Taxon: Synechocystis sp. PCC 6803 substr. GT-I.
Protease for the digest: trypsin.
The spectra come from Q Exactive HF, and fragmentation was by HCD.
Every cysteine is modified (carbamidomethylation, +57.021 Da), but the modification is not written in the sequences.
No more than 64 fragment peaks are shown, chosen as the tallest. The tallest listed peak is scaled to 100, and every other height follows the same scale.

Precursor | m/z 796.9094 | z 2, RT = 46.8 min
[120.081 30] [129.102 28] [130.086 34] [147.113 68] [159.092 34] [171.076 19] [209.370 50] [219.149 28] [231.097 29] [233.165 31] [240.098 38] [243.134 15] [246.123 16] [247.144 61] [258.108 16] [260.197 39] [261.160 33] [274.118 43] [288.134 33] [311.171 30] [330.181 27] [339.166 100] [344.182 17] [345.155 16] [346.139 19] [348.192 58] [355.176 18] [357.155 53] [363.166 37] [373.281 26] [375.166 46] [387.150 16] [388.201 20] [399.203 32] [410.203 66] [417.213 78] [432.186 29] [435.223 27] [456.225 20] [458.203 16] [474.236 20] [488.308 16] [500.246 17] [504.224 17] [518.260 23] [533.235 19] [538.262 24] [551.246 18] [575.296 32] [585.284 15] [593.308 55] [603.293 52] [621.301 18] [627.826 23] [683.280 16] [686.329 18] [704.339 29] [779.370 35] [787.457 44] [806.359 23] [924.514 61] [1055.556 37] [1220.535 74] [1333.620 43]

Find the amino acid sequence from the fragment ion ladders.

Neutral mass 1591.804 Da (precursor m/z 796.9094, 2+).

The y-ion series, read from the C-terminus, with a start of 19.018 (water plus a proton):
y1 147.113: +128.095 = K
y2 260.197: +113.084 = L/I
y3 373.281: +113.084 = L/I
y4 488.308: +115.027 = D
y 787.457: +299.149 = a gap that fits L/I + W (order open)
y 924.514: +137.057 = H
y 1055.556: +131.042 = M
Subtracting the last y ion from MH+: 537.26 = residues not identified by this step

The b series is read from the N-terminus and starts from a proton (1.007):
b 240.098: +239.091 = residues not identified by this step
b 339.166: +99.068 = V
b 410.203: +71.037 = A
b 538.262: +128.059 = Q
b 806.359: +268.097 = a gap that fits H + M (order open)
b 1220.535: +414.176 = residues not identified by this step
b 1333.620: +113.085 = L/I
Delta (MH+ - H2O - last b): 241.18 = a gap that fits K + L/I (order open)

Partial sequence: [gap 239.091]VAQMH[gap 299.149]DLLK. L stands for leucine or isoleucine, which have the same mass.

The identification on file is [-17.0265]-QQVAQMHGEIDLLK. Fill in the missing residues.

239.091 = [-17.0265]-QQ (calculated 239.091)
299.149 = GEI (calculated 299.148)
The peptide's calculated mass is 1591.803 Da.

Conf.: 99%
Peaks accounted for:
129.102  y1-H2O
130.086  y1-NH3
147.113  y1
240.098  b2
260.197  y2
311.171  a3
339.166  b3
373.281  y3
410.203  b4
488.308  y4
538.262  b5
627.826  y11²⁺
787.457  y7
806.359  b7
924.514  y8
1055.556  y9
1220.535  b11
1333.620  b12